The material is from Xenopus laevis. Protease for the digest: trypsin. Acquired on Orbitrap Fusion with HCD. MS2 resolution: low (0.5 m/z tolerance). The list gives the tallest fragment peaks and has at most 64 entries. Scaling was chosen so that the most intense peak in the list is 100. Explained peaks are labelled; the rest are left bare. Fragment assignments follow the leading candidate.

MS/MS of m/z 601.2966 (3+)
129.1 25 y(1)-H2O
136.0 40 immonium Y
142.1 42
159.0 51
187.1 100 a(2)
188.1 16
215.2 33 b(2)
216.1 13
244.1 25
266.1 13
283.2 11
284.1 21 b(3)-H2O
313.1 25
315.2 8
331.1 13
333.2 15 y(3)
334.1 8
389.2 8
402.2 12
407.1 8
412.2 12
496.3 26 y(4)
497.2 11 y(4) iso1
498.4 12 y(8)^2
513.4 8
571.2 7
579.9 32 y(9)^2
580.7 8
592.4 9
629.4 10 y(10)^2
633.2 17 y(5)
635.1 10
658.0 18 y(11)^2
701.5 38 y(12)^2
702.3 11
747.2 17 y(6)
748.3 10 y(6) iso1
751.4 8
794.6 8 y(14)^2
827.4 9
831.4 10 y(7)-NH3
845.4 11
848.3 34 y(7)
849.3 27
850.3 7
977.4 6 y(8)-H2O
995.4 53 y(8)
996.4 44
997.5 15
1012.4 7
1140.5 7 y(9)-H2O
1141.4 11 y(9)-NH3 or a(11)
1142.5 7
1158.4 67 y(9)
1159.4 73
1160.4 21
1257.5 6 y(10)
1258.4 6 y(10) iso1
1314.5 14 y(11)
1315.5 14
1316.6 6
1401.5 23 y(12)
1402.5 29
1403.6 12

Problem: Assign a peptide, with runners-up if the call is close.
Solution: ITSVSGVYFTNHYGEK, probability 99%

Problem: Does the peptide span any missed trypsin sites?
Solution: None were missed.

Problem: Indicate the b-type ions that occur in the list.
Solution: b2.

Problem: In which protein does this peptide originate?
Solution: TRPM8 channel-associated factor homolog (LOC108711268, A0A1L8GZZ1), residues 173 to 188.